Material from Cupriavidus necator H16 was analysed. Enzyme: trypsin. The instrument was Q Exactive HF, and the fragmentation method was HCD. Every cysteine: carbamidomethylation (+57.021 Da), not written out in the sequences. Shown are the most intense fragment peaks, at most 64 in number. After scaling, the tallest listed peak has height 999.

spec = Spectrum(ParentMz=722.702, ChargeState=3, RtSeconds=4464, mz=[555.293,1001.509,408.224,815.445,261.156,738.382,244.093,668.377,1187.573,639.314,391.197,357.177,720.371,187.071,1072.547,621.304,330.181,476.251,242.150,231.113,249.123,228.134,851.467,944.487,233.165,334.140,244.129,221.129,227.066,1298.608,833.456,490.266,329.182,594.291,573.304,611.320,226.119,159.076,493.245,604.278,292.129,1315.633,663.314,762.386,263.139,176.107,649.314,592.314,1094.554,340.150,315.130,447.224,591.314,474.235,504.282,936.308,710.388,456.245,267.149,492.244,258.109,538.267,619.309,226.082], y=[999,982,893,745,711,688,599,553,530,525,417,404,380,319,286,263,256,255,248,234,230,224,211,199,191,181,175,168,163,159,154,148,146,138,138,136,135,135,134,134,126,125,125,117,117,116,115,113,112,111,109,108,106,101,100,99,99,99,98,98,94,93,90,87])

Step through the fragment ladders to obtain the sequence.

At charge 3+, a precursor m/z of 722.702 gives a neutral mass of 2165.084 Da.

For the y series, read from the C-terminus and start from water plus a proton (19.018):
y2 261.156: +242.138 = possibly E + L/I, or K + N (order not shown)
y3 408.224: +147.068 = F
y4 555.293: +147.069 = F
y5 668.377: +113.084 = L/I
y6 815.445: +147.068 = F
y7 944.487: +129.042 = E
y8 1001.509: +57.022 = G
y9 1072.547: +71.038 = A
y10 1187.573: +115.026 = D
y11 1315.633: +128.060 = Q
Remaining mass between the last y ion and MH+: 850.46 = residues not identified by this step

b ions, from the N-terminus, starting at a proton (1.007):
b2 249.123: +248.116 = possibly F + T (order not shown)
b4 476.251: +227.128 = possibly A + R, or L/I + N, or Q + V (order not shown)
b5 639.314: +163.063 = Y
b6 738.382: +99.068 = V
b7 851.467: +113.085 = L/I
b9 1094.554: +243.087 = possibly D + Q, or E + N, or G + W (order not shown)

These singly charged ions give only part of the sequence: <gap 248.116><gap 227.128>YVLQDAGEFLFF<gap 242.138>. Read L as L or I.

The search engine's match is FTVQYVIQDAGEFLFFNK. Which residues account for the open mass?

Gap 248.116 -> FT (248.116)
Gap 227.128 -> VQ (227.127)
Gap 242.138 -> NK (242.138)
Total: 2165.083 Da calculated, 2165.084 Da from the precursor.

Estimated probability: 0.99
Assigned peaks: [(261.156, "y(2)"), (408.224, "y(3)"), (555.293, "y(4)"), (668.377, "y(5)"), (815.445, "y(6)"), (944.487, "y(7)"), (1001.509, "y(8)"), (1072.547, "y(9)"), (1187.573, "y(10)"), (594.291, "y(10)++"), (1315.633, "y(11)"), (249.123, "b(2)"), (476.251, "b(4)"), (639.314, "b(5)"), (738.382, "b(6)"), (851.467, "b(7)"), (1094.554, "b(9)"), (244.129, "y(2)-NH3"), (391.197, "y(3)-NH3"), (538.267, "y(4)-NH3"), (1298.608, "y(11)-NH3"), (649.314, "y(11)-H2O++"), (231.113, "b(2)-H2O"), (330.181, "b(3)-H2O"), (621.304, "b(5)-H2O"), (720.371, "b(6)-H2O"), (833.456, "b(7)-H2O"), (221.129, "a(2)"), (611.320, "a(5)"), (710.388, "a(6)"), (159.076, "internal DA-CO"), (187.071, "internal DA"), (228.134, "internal VQ"), (242.150, "internal IQ"), (244.093, "internal QD"), (258.109, "internal AGE"), (263.139, "internal YV"), (292.129, "internal QY"), (315.130, "internal QDA"), (329.182, "internal TVQ"), (334.140, "internal GEF"), (357.177, "internal IQD"), (447.224, "internal GEFL"), (456.245, "internal VIQD"), (490.266, "internal VQYV"), (492.244, "internal TVQY"), (504.282, "internal QYVI")]